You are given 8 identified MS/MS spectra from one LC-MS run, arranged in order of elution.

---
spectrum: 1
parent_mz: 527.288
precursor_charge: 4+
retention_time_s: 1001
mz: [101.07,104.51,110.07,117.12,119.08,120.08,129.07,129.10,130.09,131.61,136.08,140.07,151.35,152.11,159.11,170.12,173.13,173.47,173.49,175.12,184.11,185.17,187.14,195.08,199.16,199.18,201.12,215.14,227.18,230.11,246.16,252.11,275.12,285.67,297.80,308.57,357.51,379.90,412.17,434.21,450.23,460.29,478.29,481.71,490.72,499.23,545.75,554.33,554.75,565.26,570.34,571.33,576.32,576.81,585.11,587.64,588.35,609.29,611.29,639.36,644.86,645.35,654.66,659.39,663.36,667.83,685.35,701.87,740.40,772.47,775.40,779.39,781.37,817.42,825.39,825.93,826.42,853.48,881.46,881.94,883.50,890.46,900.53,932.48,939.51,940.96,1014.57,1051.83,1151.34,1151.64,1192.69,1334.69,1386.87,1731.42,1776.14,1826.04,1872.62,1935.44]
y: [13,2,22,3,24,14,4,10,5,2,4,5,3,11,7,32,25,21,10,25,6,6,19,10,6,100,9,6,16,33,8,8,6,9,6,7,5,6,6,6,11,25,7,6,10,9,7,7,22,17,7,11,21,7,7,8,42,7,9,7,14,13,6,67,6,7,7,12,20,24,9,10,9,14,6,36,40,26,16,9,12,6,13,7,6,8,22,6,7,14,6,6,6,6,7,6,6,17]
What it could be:
  LITQTFNHHNQLAQK[hydroxyisobutyryl]AR (0.90)
Identified fragments:
101.07: imm Q
110.07: imm H
120.08: imm F
175.12: y1
187.14: internal-IT-CO
199.18: a2
215.14: internal-IT
227.18: b2
230.11: internal-TQ
246.16: y2
252.11: internal-NH
275.12: internal-HH
460.29: y3
570.34: y4-H2O
571.33: y4-NH3
576.32: y9^2+
588.35: y4
659.39: y5
667.83: b11^2+
701.87: y11^2+
772.47: y6
775.40: y12^2+
817.42: y13-NH3^2+
825.93: y13^2+
881.46: y14-NH3^2+
883.50: y7-NH3
900.53: y7
1014.57: y8
1151.64: y9

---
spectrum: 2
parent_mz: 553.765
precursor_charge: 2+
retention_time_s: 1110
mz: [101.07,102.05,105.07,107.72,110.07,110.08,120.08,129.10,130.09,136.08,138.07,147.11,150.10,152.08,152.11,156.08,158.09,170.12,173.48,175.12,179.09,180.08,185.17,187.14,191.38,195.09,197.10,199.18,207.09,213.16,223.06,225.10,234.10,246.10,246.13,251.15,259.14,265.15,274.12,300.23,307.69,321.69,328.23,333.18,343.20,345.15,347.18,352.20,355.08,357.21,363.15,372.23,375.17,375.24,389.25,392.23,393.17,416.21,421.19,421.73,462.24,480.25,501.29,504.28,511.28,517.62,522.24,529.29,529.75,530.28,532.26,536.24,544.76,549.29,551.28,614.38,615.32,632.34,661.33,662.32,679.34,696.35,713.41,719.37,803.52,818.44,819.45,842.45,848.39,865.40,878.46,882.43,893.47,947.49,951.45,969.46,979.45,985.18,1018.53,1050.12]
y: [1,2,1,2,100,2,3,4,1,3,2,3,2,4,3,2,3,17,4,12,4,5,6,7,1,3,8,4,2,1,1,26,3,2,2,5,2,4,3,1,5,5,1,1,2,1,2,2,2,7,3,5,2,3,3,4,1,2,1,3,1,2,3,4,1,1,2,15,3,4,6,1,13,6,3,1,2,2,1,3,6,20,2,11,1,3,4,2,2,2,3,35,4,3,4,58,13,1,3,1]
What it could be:
  HSWFC[Carbamidomethyl]K[hydroxyisobutyryl]R (0.90)
Identified fragments:
110.07: imm H
120.08: imm F
158.09: y1-NH3
175.12: y1
197.10: a2
207.09: b2-H2O
225.10: b2
246.13: internal-SW-CO
274.12: internal-SW
372.23: y2-NH3
389.25: y2
393.17: b3-H2O
522.24: internal-FC[Carbamidomethyl]K[hydroxyisobutyryl]
532.26: y3-NH3
544.76: prec-H2O^2+
549.29: y3
696.35: y4
865.40: y5-NH3
882.43: y5
951.45: y6-H2O
969.46: y6

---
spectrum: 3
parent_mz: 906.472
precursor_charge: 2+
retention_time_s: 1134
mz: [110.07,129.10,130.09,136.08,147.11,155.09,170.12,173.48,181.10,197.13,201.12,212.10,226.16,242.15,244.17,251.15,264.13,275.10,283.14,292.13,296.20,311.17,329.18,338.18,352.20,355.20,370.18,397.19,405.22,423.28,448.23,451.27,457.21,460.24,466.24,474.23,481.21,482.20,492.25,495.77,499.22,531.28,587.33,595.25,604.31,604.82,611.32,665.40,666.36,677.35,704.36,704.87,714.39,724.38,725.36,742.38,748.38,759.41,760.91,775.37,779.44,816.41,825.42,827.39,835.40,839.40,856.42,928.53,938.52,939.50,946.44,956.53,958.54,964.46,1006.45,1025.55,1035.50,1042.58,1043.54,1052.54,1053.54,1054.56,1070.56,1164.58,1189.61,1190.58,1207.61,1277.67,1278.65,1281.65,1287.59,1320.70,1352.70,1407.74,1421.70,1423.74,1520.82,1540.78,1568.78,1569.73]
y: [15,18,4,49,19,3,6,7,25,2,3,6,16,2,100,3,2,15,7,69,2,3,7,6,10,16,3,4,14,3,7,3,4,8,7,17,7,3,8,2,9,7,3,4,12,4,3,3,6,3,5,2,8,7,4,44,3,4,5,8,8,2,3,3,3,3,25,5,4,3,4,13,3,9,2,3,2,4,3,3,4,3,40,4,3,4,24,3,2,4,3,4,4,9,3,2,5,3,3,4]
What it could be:
  YQLSIHK[hydroxyisobutyryl]NPNASEPK (0.90)
Identified fragments:
110.07: imm H
129.10: y1-H2O
130.09: y1-NH3
136.08: imm Y
147.11: y1
201.12: internal-LS
212.10: internal-NP
226.16: y2-H2O
242.15: internal-QL
244.17: y2
251.15: internal-IH
264.13: a2
275.10: b2-NH3
283.14: internal-PNA
292.13: b2
329.18: internal-K[hydroxyisobutyryl]N
338.18: internal-SIH
352.20: internal-HK[hydroxyisobutyryl]
355.20: y3-H2O
370.18: internal-PNAS
397.19: internal-NPNA
405.22: b3
451.27: internal-LSIH
460.24: y4
466.24: internal-HK[hydroxyisobutyryl]N
474.23: b4-H2O
492.25: b4
499.22: internal-PNASE
531.28: y5
587.33: b5-H2O
604.31: y10^2+
704.36: y12^2+
714.39: a6
724.38: b6-H2O
725.36: b6-NH3
742.38: b6
760.91: y13^2+
816.41: y14-NH3^2+
839.40: y8-NH3
856.42: y8
928.53: a7
938.52: b7-H2O
939.50: b7-NH3
956.53: b7
1042.58: a8
1052.54: b8-H2O
1053.54: b8-NH3
1070.56: b8
1189.61: y10-H2O
1190.58: y10-NH3
1207.61: y10
1281.65: b10
1320.70: y11
1352.70: b11
1407.74: y12
1421.70: b12-H2O
1520.82: y13
1540.78: a13
1568.78: b13

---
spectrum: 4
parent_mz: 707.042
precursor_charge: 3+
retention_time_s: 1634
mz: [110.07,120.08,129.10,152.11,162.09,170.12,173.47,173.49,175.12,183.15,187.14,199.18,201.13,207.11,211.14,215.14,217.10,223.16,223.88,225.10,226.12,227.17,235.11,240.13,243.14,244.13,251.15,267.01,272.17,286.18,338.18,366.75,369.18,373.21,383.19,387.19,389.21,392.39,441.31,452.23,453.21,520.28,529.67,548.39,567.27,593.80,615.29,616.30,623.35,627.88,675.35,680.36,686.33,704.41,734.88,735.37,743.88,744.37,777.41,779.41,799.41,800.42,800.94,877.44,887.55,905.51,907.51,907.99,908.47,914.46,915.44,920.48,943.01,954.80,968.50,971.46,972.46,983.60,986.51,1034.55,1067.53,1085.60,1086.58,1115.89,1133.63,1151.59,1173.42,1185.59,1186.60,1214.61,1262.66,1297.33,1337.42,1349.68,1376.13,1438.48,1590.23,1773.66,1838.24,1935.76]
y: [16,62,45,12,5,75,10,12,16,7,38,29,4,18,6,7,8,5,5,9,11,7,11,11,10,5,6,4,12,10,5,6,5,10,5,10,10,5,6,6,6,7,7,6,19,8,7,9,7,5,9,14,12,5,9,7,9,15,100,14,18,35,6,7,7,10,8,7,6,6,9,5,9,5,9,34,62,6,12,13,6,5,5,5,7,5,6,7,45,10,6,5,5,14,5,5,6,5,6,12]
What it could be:
  FSAK[hydroxyisobutyryl]LHSEVEKPLMNFR (0.90)
Identified fragments:
110.07: imm H
120.08: imm F
175.12: y1
207.11: a2
217.10: b2-H2O
235.11: b2
338.18: internal-LHS
373.21: internal-SAK[hydroxyisobutyryl]
389.21: y6^2+
453.21: internal-HSEV
520.28: b4
567.27: y4
675.35: y11^2+
680.36: y5
734.88: y12-H2O^2+
735.37: y12-NH3^2+
743.88: y12^2+
777.41: y6
800.42: y13^2+
905.51: y7
943.01: y15^2+
986.51: b8
1034.55: y8
1133.63: y9
1214.61: b10
1262.66: y10
1349.68: y11

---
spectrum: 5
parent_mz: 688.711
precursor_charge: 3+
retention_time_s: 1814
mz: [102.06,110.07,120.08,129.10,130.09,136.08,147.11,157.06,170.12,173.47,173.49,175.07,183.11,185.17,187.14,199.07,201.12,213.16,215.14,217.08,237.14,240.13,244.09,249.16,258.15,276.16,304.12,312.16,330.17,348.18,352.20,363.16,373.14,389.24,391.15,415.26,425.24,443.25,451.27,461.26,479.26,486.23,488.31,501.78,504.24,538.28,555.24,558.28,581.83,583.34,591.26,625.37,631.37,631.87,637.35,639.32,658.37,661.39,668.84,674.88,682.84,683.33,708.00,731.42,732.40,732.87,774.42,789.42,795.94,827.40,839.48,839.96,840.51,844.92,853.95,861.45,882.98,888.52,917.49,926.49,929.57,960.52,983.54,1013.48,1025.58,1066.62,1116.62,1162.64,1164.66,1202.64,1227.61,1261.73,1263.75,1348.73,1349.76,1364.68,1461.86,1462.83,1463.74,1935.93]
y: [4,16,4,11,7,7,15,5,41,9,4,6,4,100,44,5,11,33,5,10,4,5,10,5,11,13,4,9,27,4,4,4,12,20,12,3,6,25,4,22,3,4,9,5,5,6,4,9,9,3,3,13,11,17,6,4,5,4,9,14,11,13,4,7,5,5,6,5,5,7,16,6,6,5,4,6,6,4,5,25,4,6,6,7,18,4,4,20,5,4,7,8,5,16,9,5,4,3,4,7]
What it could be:
  VLSSSEISVHWK[hydroxyisobutyryl]HVLEK (0.85)
Identified fragments:
102.06: imm E
110.07: imm H
129.10: y1-H2O
130.09: y1-NH3
147.11: y1
185.17: a2
213.16: b2
258.15: y2-H2O
276.16: y2
304.12: internal-SSE
312.16: internal-SEI-H2O
330.17: internal-SEI
389.24: y3
391.15: internal-SSSE
451.27: internal-K[hydroxyisobutyryl]HV
479.26: internal-HVLE
488.31: y4
581.83: y8^2+
625.37: y5
637.35: internal-VHWK[hydroxyisobutyryl]
674.88: y10^2+
731.42: y11^2+
795.94: y12^2+
926.49: y15^2+
1025.58: y7
1162.64: y8
1348.73: y10

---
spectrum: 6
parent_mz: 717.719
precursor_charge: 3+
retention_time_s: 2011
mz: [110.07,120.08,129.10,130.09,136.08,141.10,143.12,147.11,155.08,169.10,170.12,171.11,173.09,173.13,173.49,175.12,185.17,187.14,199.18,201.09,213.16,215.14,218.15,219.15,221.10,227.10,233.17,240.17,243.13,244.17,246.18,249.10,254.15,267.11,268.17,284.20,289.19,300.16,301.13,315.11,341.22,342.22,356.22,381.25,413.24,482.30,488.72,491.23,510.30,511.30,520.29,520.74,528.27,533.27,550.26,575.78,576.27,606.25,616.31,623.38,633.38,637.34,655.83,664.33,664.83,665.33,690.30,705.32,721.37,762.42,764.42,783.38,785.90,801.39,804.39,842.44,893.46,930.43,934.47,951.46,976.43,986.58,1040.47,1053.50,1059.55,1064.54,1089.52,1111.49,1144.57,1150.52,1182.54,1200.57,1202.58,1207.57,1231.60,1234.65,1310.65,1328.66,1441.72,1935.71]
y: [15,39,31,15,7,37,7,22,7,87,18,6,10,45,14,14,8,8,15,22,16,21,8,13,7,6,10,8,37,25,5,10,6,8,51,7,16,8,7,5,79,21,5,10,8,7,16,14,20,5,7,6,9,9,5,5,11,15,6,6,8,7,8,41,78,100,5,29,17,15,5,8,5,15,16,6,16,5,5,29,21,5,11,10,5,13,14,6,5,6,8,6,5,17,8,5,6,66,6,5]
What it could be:
  SIPAVLEIPSK[hydroxyisobutyryl]EHPYDAAK (0.90)
Identified fragments:
110.07: imm H
129.10: y1-H2O
130.09: y1-NH3
136.08: imm Y
147.11: y1
173.13: a2
218.15: y2
268.17: internal-PAV
284.20: internal-AVL
289.19: y3
356.22: internal-LEI
381.25: internal-IPAV
413.24: internal-AVLE
510.30: internal-PAVLE
528.27: internal-PSK[hydroxyisobutyryl]E
616.31: y10^2+
623.38: internal-PAVLEI
655.83: y11-H2O^2+
664.33: y6
664.83: y11^2+
665.33: internal-PSK[hydroxyisobutyryl]EH
721.37: y12^2+
783.38: y7-H2O
785.90: y13^2+
801.39: y7
842.44: y14^2+
930.43: y8
1144.57: y9
1231.60: y10
1310.65: y11-H2O
1328.66: y11

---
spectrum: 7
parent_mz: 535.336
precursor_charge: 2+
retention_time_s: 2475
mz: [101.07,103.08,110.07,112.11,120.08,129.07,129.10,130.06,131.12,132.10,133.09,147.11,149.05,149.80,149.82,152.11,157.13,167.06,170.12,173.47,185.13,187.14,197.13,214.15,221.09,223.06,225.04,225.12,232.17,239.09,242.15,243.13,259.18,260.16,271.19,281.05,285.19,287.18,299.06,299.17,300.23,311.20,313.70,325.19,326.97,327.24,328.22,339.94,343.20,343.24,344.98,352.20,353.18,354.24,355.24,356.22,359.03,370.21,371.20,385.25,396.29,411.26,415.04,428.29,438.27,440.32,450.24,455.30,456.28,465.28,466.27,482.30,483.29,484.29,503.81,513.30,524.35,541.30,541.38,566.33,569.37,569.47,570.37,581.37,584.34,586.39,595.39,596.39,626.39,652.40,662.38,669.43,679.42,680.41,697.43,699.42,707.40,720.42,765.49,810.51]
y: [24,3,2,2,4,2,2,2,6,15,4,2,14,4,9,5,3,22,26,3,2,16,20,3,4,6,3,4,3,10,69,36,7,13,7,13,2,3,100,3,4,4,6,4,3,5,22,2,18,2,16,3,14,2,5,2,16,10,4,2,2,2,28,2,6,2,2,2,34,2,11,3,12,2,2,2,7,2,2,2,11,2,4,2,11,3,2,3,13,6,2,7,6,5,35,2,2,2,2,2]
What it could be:
  LK[hydroxyisobutyryl]QIGALQL (0.90)
Identified fragments:
101.07: imm Q
132.10: y1
242.15: y2-H2O
243.13: y2-NH3
260.16: y2
285.19: b4^2+
299.17: internal-QIG
300.23: a2
311.20: b2-NH3
313.70: b5^2+
328.22: b2
355.24: y3-H2O
356.22: y3-NH3
370.21: internal-QIGA
428.29: a3
438.27: b3-H2O
456.28: b3
513.30: internal-K[hydroxyisobutyryl]QIG
569.37: b4
626.39: b5
669.43: a6
679.42: b6-H2O
697.43: b6
810.51: b7

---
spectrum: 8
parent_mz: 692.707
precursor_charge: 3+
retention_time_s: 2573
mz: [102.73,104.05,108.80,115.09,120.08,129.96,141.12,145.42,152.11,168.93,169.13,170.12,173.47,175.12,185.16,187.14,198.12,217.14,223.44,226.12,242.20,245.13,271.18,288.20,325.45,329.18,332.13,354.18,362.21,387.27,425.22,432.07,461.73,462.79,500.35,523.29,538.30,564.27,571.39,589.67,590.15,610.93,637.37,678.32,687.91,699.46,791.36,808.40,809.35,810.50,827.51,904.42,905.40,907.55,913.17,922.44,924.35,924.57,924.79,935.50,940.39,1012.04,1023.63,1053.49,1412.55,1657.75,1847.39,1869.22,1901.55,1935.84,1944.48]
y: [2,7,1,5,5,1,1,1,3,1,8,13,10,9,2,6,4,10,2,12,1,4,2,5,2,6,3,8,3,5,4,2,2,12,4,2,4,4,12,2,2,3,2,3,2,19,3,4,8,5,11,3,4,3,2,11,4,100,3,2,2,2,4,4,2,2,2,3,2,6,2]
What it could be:
  IMESFK[Lactyl]NMVPQQALVIR (0.90)
Identified fragments:
104.05: imm M
120.08: imm F
175.12: y1
198.12: internal-PQ-CO
217.14: a2
226.12: internal-PQ
245.13: b2
271.18: y2-NH3
288.20: y2
354.18: internal-PQQ
387.27: y3
425.22: internal-PQQA
461.73: b7^2+
462.79: y8^2+
500.35: y4
538.30: internal-PQQAL
564.27: internal-ESFK[Lactyl]
571.39: y5
637.37: internal-PQQALV
699.46: y6
791.36: b6-NH3
808.40: b6
810.50: y7-NH3
827.51: y7
904.42: b7-H2O
905.40: b7-NH3
907.55: y8-NH3
922.44: b7
924.57: y8
1023.63: y9
1053.49: b8

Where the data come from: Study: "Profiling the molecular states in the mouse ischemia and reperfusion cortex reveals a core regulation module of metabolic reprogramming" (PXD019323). Sample origin: Mus musculus. The study examines how lactate accumulating during the ischemia stage of ischemic stroke affects brain injury through protein lysine lactylation. Label-free proteome and lactylproteome profiling compared mouse ischemic cortex from sham mice, mice after 6 h ischemia, and mice after 1.5 h ischemia plus 24 h reperfusion, with three replicates per group. Digested with trypsin. Instrument: Q Exactive Plus, HCD.